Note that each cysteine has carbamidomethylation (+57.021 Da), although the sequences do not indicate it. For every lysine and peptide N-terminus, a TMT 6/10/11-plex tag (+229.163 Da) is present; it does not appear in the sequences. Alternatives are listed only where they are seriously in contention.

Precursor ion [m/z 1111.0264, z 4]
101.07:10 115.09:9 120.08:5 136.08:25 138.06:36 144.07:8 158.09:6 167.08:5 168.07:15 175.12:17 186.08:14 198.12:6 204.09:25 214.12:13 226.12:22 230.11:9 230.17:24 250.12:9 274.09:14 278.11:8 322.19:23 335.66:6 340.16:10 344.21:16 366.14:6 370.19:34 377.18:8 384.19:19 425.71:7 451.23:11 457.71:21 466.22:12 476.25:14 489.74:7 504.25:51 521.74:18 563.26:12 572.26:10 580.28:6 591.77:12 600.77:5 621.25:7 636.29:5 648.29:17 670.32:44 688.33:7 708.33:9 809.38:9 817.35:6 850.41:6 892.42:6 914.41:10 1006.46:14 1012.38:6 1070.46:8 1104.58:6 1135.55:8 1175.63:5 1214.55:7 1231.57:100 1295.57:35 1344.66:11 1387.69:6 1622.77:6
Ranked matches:
- NCPS(+79.97)PM(+15.99)QTGAATDDSKTNLIVNYLPQNM(+15.99)TQEEFR: strong
Formula: C178[13C]8H297N48[15N]2O67PS3
Calculated monoisotopic mass: 4440.0479 Da
Error: +6.4 ppm
Backbone bonds with an ion: 11 of 33
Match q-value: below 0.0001
Organism: Mus musculus
Order taken from the database: P3-M6, Q7-L24, P25-Q26, N27-M28
What each peak is: y1 = 175.12, y2 = 322.19, y3 = 451.23, y3^2 = 226.12, y4 = 580.28, y5 = 708.33, y6 = 809.38, y8 = 1070.46, y10 = 1295.57, y10^2 = 648.29, b1 = 344.21, b2 = 504.25, b6 = 1012.38, y1-NH3 = 158.09, y7-CH4SO = 892.42, y8-CH4SO = 1006.46, y10-CH4SO = 1231.57, y11-CH4SO = 1344.66, b4-H3PO4 = 670.32, b6-H3PO4 = 914.41, a2 = 476.25, internal TGA = 230.11, internal PQN = 340.16, internal VNY = 377.18, immonium Q = 101.07, immonium F = 120.08, immonium Y = 136.08, whole tag = 230.17

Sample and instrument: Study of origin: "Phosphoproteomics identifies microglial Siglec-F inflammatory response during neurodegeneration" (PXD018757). Organism(s): Mus musculus. The sample: method: TMT labelled, phosphopeptide enrichment, LC-MS/MS. Digestion enzyme: trypsin. Fragmented by HCD.